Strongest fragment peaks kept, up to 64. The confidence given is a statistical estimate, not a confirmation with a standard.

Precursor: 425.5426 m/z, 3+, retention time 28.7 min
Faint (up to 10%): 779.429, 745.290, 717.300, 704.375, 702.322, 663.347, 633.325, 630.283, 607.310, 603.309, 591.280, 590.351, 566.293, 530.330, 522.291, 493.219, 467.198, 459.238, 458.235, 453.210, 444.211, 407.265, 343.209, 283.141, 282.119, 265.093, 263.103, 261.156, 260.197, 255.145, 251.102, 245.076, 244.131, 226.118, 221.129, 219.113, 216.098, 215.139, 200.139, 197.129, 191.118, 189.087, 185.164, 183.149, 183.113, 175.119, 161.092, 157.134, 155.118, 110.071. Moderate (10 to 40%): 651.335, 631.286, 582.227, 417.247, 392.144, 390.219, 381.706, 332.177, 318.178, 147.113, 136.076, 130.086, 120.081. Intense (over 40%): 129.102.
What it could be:
#1 [Carbamidomethyl]-SHGQDYLVGNK: 60%
#2 SH[Carbamidomethyl]GQDYLVGNK: 10%
#3 something else: 30%
These differ only in where the modification sits.
Precursor neutral mass: 1273.606 Da
Interpreted peaks, assuming the first: [(110.071, "imm H"), (129.102, "y1-H2O"), (130.086, "y1-NH3"), (136.076, "imm Y"), (147.113, "y1"), (244.131, "y2-NH3"), (261.156, "y2"), (282.119, "b2"), (318.178, "y3"), (417.247, "y4"), (467.198, "b4"), (530.330, "y5"), (582.227, "b5"), (717.300, "a6"), (745.290, "b6")]

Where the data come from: Organisms in this study: Homo sapiens and Mus musculus. Experimental condition: material: pancreatic islets. Cleavage enzyme: trypsin. Instrument and fragmentation method: Q Exactive, HCD.